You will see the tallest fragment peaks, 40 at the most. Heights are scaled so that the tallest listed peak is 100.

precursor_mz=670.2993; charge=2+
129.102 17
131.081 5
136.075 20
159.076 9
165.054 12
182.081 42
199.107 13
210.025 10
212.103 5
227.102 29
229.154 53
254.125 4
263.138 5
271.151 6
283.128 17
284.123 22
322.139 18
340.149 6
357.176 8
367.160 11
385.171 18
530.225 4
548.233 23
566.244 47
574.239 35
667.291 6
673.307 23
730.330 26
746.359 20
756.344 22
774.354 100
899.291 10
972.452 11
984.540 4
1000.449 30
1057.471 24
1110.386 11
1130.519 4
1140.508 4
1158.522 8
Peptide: NRMGDVTPEGTY (prob. 99%)
Chemical formula: C55H86N16O21S; Precursor mass error: -2.5 ppm; Matched intensity: 76%; Bonds covered: 7 of 11; Source protein: Peroxisomal acyl-coenzyme A oxidase 3 (ACOX3, O15254); Protein positions: 275-286; Precursor neutral mass: 1338.584 Da; Residues whose order the peaks leave open: N1-R2, M3-D5, P8-E9
Fragment assignments:
m/z 774.354: b7+
m/z 566.244: y5+
m/z 182.081: y1+
m/z 574.239: b5+
m/z 1000.449: b9+
m/z 227.102: int PE
m/z 1057.471: b10+
m/z 548.233: y5-H2O+
m/z 673.307: b6+
m/z 756.344: b7-H2O+
m/z 284.123: int PEG
m/z 136.075: imm Y
m/z 746.359: a7+
m/z 322.139: y3-H2O+
m/z 385.171: int TPEG
m/z 283.128: y2+
m/z 199.107: int TP
m/z 972.452: a9+
m/z 159.076: int GT
m/z 1158.522: b11+
m/z 667.291: y6+
m/z 271.151: b2+
m/z 340.149: y3+
m/z 131.081: int GT-CO
m/z 1130.519: a11+
m/z 254.125: b2-NH3+
m/z 1140.508: b11-H2O+

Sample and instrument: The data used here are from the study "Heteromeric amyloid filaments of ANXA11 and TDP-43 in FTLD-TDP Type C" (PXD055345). The sample was taken from Homo sapiens. Sample conditions: material: prefrontal cortex, sarkosyl-insoluble filament extract; clinical group: FTLD-TDP type C; extract: sarkosyl-insoluble, chymotrypsin digest; fraction: 1. Proteins were subjected to digestion with chymotrypsin. MS instrument: Q Exactive Plus | fragmentation: HCD.